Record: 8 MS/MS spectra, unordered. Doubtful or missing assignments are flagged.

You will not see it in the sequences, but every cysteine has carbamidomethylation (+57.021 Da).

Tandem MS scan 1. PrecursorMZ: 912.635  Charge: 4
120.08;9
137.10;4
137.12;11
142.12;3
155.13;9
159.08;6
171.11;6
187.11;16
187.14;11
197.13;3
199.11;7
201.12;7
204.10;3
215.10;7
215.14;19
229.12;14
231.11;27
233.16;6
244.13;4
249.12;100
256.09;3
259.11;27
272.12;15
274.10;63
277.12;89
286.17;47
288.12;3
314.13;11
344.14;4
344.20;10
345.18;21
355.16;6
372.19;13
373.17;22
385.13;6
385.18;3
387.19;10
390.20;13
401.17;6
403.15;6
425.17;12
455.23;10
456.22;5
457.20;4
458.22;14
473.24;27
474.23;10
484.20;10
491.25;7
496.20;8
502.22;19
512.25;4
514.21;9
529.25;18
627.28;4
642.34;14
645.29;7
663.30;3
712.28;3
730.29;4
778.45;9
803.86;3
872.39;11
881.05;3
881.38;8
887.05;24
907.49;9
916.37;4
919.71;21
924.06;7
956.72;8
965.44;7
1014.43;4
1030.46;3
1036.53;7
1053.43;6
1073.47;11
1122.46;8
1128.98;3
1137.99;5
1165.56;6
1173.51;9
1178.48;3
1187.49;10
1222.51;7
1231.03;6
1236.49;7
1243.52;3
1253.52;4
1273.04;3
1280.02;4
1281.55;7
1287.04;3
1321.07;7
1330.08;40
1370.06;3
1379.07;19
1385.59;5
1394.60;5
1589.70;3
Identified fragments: {"y1": 155.13, "y2": 286.17, "y4": 458.22, "y5": 529.25, "y6": 642.34, "y7": 778.45, "y8": 907.49, "y9": 1036.53, "y10": 1165.56, "y16²⁺": 1014.43, "y18²⁺": 1122.46, "y20²⁺": 1222.51, "y21²⁺": 1280.02, "y23²⁺": 1379.07, "y23³⁺": 919.71, "y30³⁺": 1173.51, "b2": 277.12, "b3": 390.20, "b4": 491.25, "b6": 663.30, "y1-H2O": 137.12, "y14-H3PO4²⁺": 803.86, "y15-H3PO4²⁺": 872.39, "y16-H3PO4²⁺": 965.44, "y18-H3PO4²⁺": 1073.47, "y19-H3PO4²⁺": 1137.99, "y19-NH3²⁺": 1178.48, "y21-H3PO4²⁺": 1231.03, "y22-H3PO4²⁺": 1281.55, "y23-H3PO4²⁺": 1330.08, "y23-H2O²⁺": 1370.06, "y24-H3PO4²⁺": 1394.60, "b2-H2O": 259.11, "b3-H2O": 372.19, "b4-H2O": 473.24, "b6-H2O": 645.29, "a2": 249.12, "int. TG": 159.08, "int. PT-CO": 171.11, "int. DV-CO": 187.11, "int. IT-CO": 187.14, "int. IT-H2O": 197.13, "int. PT": 199.11, "int. VE-CO": 201.12, "int. DV": 215.10, "int. IT": 215.14, "int. VE": 229.12, "int. TGD-H2O": 256.09, "int. GDV": 272.12, "int. TGD": 274.10, "int. TDA": 288.12, "int. PTD": 314.13, "int. DVE": 344.14, "int. TGDV": 373.17, "int. PTDA": 385.18, "int. ITGD": 387.19, "int. GDVE": 401.17, "int. DAES": 403.15, "int. PTDAE": 514.21, "imm. F": 120.08}
ID: EFITGDVEPTDAESEWHS[+79.9663]ENEEEEK[+8.0142]LAGDMK[+8.0142] (99%)
Chemical formula: C138[13C]12H224N33[15N]4O64PS
Protein's organism: Homo sapiens

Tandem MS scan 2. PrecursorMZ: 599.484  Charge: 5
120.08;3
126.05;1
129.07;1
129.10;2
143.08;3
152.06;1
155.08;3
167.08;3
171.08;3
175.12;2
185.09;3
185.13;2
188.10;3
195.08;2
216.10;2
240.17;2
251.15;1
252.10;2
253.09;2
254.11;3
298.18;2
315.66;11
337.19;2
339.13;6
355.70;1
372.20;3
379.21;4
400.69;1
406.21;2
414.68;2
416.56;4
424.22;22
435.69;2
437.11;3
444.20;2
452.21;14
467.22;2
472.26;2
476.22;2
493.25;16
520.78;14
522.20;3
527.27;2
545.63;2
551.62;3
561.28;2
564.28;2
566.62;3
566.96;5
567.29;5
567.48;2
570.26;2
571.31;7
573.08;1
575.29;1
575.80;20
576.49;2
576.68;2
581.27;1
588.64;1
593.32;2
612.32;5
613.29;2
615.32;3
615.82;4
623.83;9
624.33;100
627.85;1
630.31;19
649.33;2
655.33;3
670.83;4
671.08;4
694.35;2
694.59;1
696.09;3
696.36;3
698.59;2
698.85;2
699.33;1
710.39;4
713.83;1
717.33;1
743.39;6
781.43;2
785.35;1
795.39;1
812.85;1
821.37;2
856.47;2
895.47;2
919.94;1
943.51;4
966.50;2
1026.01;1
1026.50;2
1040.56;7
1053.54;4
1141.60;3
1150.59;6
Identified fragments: {"y1": 175.12, "y3": 379.21, "y4": 493.25, "y5": 630.31, "y5²⁺": 315.66, "y6": 743.39, "y6²⁺": 372.20, "y7": 856.47, "y8": 943.51, "y8²⁺": 472.26, "y9": 1040.56, "y9²⁺": 520.78, "y10": 1141.60, "y10²⁺": 571.31, "y11²⁺": 627.85, "y14³⁺": 545.63, "y15³⁺": 588.64, "y16³⁺": 612.32, "y17³⁺": 655.33, "b2": 216.10, "y4-NH3": 476.22, "y5-NH3": 613.29, "b5-NH3": 570.26, "b7-H3PO4": 785.35, "b14-H3PO4²⁺": 821.37, "a2": 188.10, "int. PSL": 298.18, "int. AEKD": 444.20, "int. DHIT": 467.22, "imm. F": 120.08}
ID: NTSRQES[+79.9663]FEAEKDHITPSLLHNGFR (75%) or NTS[+79.9663]RQESFEAEKDHITPSLLHNGFR (20%)
Too few site-determining ions to place the modification firmly.
Protein's organism: Homo sapiens

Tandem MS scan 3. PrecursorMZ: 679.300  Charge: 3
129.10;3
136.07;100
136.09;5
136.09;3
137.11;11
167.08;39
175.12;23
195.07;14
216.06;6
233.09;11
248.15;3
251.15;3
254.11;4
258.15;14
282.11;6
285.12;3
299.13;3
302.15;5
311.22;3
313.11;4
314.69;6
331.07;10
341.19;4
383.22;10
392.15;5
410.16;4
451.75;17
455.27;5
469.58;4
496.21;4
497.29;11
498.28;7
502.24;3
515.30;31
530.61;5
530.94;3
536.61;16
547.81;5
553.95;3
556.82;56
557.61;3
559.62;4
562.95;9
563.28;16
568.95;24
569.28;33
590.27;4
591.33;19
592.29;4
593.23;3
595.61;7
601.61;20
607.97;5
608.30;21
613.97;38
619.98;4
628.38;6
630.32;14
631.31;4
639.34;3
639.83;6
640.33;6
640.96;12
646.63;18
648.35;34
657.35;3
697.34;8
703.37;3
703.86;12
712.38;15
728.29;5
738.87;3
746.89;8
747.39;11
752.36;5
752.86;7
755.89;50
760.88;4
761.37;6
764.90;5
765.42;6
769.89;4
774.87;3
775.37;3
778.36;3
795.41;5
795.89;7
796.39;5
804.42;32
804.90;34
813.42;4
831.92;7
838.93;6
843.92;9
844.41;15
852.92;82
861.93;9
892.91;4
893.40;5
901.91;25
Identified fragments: {"y1": 175.12, "y4": 515.30, "y4²⁺": 258.15, "y5": 628.38, "y5²⁺": 314.69, "y6²⁺": 383.22, "y7²⁺": 451.75, "y9²⁺": 556.82, "y11²⁺": 697.34, "y12²⁺": 761.37, "y14³⁺": 569.28, "b2": 331.07, "y4-H2O": 497.29, "y4-NH3": 498.28, "y9-H2O²⁺": 547.81, "y10-H3PO4²⁺": 591.33, "y10-H2O²⁺": 631.31, "y11-H3PO4²⁺": 648.35, "y12-H3PO4²⁺": 712.38, "y12-H2O²⁺": 752.36, "y12-NH3²⁺": 752.86, "y13-H3PO4²⁺": 755.89, "y14-H3PO4²⁺": 804.42, "y14-H2O²⁺": 844.41, "b2-H3PO4": 233.09, "prec-H3PO4³⁺": 646.63, "int. IH": 251.15, "int. PSR": 341.19, "imm. Y": 136.07}
ID: YS[+79.9663]PSQNS[+79.9663]PIHHIPSRR (95%)
Chemical formula: C81H128N28O30P2
Protein's organism: Homo sapiens

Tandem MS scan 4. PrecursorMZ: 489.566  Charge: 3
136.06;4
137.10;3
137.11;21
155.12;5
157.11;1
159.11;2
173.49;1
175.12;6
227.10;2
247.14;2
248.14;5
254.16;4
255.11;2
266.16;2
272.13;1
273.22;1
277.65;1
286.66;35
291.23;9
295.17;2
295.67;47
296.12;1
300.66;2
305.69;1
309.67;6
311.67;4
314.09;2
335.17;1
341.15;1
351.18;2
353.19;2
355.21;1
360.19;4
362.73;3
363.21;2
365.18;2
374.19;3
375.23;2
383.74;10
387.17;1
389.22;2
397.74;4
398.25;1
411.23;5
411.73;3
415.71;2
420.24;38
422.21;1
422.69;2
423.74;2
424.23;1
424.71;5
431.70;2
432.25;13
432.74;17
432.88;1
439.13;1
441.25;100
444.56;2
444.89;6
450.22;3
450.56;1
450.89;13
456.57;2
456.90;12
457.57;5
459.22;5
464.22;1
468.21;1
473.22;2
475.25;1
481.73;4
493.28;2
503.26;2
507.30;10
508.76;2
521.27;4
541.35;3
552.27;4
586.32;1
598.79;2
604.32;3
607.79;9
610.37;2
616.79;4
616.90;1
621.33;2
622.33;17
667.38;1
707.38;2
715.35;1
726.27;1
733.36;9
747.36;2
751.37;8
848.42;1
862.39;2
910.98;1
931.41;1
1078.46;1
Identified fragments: {"y1": 155.12, "y2": 291.23, "y4": 507.30, "y4²⁺": 254.16, "y5": 622.33, "y5²⁺": 311.67, "y6": 751.37, "y7": 848.42, "y7²⁺": 424.71, "b2": 266.16, "b3": 353.19, "y1-H2O": 137.11, "y2-H2O": 273.22, "y5-H2O": 604.32, "y6-H2O": 733.36, "y7-H2O²⁺": 415.71, "y8-H3PO4²⁺": 459.22, "y9-H3PO4²⁺": 508.76, "y10-H3PO4²⁺": 552.27, "y11-H3PO4²⁺": 616.79, "b2-H2O": 248.14, "b3-H2O": 335.17, "b5-H3PO4": 521.27, "b6-H3PO4²⁺": 309.67, "b7-H3PO4": 747.36, "b7-H3PO4²⁺": 374.19, "b8-H3PO4": 862.39, "b8-H3PO4²⁺": 431.70, "b10-H3PO4": 1078.46, "b11-H3PO4²⁺": 607.79, "prec-H3PO4³⁺": 456.90, "int. DSEK[+8.0142]": 468.21}
ID: K[+8.0142]ESVS[+79.9663]PEDSEK[+8.0142]K[+8.0142] (99%)
Chemical formula: C38[13C]18H96N9[15N]6O27P
Protein's organism: Homo sapiens

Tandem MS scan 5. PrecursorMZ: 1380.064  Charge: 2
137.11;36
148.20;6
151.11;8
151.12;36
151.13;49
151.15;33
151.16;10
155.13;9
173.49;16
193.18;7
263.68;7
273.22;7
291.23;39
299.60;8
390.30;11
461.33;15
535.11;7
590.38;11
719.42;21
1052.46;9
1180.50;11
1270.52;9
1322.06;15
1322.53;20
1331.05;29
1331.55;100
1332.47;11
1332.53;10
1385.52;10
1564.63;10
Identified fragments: -
ID: not identified

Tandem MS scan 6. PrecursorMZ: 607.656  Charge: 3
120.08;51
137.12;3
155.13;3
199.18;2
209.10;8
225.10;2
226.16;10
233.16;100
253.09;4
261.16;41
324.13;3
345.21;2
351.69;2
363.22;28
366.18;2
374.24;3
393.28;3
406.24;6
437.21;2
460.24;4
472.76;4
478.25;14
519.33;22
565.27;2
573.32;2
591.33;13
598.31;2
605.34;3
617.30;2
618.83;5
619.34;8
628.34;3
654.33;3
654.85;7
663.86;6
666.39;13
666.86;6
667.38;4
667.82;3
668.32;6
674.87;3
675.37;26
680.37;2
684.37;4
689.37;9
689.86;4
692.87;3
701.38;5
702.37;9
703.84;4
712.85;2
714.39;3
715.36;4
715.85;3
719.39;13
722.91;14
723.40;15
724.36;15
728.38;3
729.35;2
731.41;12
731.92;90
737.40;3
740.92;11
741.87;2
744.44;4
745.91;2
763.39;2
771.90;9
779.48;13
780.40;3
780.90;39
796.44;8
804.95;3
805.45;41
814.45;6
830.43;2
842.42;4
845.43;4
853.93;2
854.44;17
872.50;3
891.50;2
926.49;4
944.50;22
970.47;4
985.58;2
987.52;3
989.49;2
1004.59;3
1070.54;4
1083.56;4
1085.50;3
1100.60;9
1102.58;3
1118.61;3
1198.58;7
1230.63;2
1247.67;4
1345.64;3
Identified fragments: {"y1": 155.13, "y2": 226.16, "y3": 363.22, "y4": 478.25, "y5": 591.33, "y6": 719.39, "y8": 944.50, "y8²⁺": 472.76, "y11²⁺": 667.82, "y12²⁺": 724.36, "y13²⁺": 780.90, "y14²⁺": 854.44, "b2": 261.16, "b3": 374.24, "b10": 1230.63, "y1-H2O": 137.12, "y3-H2O": 345.21, "y4-H2O": 460.24, "y5-H2O": 573.32, "y6-H2O": 701.38, "y6-NH3": 702.37, "y6-NH3²⁺": 351.69, "y7-NH3": 830.43, "y8-H2O": 926.49, "y10-H3PO4": 1070.54, "y11-H3PO4²⁺": 618.83, "y12-H3PO4²⁺": 675.37, "y12-H2O²⁺": 715.36, "y12-NH3²⁺": 715.85, "y13-H3PO4²⁺": 731.92, "y13-H2O²⁺": 771.90, "y14-H3PO4²⁺": 805.45, "y14-H2O²⁺": 845.43, "b7-H3PO4": 779.48, "b9-H3PO4": 1004.59, "a2": 233.16, "int. HA": 209.10, "int. DH-CO": 225.10, "int. DH": 253.09, "int. DHA": 324.13, "int. IDH": 366.18, "int. IIR[+10.0083]": 393.28, "int. IDHA": 437.21, "imm. F": 120.08}
ID: LFIIR[+10.0083]GS[+79.9663]PQQIDHAK[+8.0142] (99%)
Chemical formula: C66[13C]12H128N17[15N]6O24P
Protein's organism: Homo sapiens

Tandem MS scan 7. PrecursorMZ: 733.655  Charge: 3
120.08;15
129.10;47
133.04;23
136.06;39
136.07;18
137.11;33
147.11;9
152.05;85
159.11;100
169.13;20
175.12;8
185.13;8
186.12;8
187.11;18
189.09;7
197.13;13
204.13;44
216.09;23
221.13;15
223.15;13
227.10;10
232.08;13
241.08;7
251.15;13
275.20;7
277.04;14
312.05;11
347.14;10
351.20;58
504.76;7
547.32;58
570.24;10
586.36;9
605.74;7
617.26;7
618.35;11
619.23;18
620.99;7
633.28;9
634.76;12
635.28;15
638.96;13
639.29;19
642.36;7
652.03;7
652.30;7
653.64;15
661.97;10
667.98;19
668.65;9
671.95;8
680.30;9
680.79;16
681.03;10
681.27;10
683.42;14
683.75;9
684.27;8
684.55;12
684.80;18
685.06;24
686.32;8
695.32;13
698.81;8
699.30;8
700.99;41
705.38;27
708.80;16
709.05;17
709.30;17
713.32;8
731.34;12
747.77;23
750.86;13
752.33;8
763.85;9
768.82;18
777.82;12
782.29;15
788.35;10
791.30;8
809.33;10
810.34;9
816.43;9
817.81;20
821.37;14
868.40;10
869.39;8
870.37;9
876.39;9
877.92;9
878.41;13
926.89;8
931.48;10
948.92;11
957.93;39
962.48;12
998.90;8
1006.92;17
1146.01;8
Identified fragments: {"y1": 147.11, "y2": 204.13, "y3": 351.20, "y5": 547.32, "y6": 618.35, "y7": 705.38, "y9": 962.48, "y15²⁺": 870.37, "y16²⁺": 926.89, "y17²⁺": 1006.92, "b2": 187.11, "b3": 347.14, "b6": 731.34, "b7": 868.40, "b10²⁺": 619.23, "b11²⁺": 683.75, "b12²⁺": 747.77, "b13²⁺": 791.30, "y1-H2O": 129.10, "y2-H2O": 186.12, "y8-NH3": 816.43, "y14-H3PO4²⁺": 763.85, "y15-H3PO4²⁺": 821.37, "y16-H3PO4²⁺": 877.92, "y17-H3PO4²⁺": 957.93, "b6-H2O": 713.32, "b10-H3PO4²⁺": 570.24, "b11-H3PO4²⁺": 634.76, "b13-H2O²⁺": 782.29, "b14-H3PO4²⁺": 777.82, "b14-H2O²⁺": 817.81, "a2": 159.11, "prec-H3PO4³⁺": 700.99, "int. PV-CO": 169.13, "int. PV": 197.13, "imm. F": 120.08, "imm. C(cam)": 133.04, "b7 isotope": 869.39, "y16-H3PO4²⁺ isotope": 878.41}
ID: SVCLDRHS[+79.9663]SDEQSAPVFGK (70%) or SVCLDRHSS[+79.9663]DEQSAPVFGK (30%)
Too few site-determining ions to place the modification firmly.
Protein's organism: Homo sapiens

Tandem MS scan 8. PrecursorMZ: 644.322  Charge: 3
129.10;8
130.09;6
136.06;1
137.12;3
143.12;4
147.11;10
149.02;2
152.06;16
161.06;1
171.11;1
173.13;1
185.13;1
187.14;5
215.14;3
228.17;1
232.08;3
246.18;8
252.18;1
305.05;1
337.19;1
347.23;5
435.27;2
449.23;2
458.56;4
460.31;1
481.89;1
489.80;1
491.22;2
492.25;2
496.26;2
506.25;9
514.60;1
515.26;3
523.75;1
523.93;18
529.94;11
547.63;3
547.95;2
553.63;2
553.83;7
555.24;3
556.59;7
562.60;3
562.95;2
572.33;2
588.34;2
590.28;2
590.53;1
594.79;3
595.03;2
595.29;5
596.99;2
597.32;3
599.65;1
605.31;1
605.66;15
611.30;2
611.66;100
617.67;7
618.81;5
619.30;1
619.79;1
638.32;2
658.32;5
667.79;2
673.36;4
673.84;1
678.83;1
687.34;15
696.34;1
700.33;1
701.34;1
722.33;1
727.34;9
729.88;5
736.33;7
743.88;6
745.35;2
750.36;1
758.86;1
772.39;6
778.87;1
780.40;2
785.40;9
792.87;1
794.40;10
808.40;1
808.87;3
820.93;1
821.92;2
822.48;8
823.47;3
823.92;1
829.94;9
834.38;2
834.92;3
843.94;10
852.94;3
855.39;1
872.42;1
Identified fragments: {"y1": 147.11, "y2": 246.18, "y3": 347.23, "y4": 460.31, "y8": 822.48, "y9²⁺": 489.80, "y10²⁺": 553.83, "b2": 171.11, "b6": 658.32, "b9²⁺": 555.24, "b12²⁺": 667.79, "b13²⁺": 736.33, "b14²⁺": 792.87, "y1-H2O": 129.10, "y1-NH3": 130.09, "y2-H2O": 228.17, "y11-H3PO4²⁺": 588.34, "y13-H2O²⁺": 750.36, "y15-NH3²⁺": 872.42, "b7-H3PO4": 727.34, "b8-H3PO4": 855.39, "b9-H3PO4²⁺": 506.25, "b12-H3PO4²⁺": 618.81, "b13-H3PO4²⁺": 687.34, "b14-H3PO4²⁺": 743.88, "b15-H3PO4²⁺": 794.40, "b15-H2O²⁺": 834.38, "b16-H3PO4²⁺": 843.94, "a2": 143.12, "prec-H3PO4³⁺": 611.66, "prec-H2O³⁺": 638.32, "int. LT-CO": 187.14, "int. LT": 215.14, "b12-H3PO4²⁺ isotope": 619.30, "b12-H3PO4²⁺ 2nd isotope": 619.79}
ID: AVSREDS[+79.9663]QRPGAHLTVK (98%)
Chemical formula: C77H132N27O29P

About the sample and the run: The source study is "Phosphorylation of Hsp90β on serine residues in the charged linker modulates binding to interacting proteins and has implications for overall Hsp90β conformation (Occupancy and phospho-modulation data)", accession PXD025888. The origin of the sample is Homo sapiens. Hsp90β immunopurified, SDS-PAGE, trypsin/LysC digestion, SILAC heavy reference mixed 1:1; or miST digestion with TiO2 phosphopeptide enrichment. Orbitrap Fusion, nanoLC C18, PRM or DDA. MS/MS acquired on Orbitrap Fusion.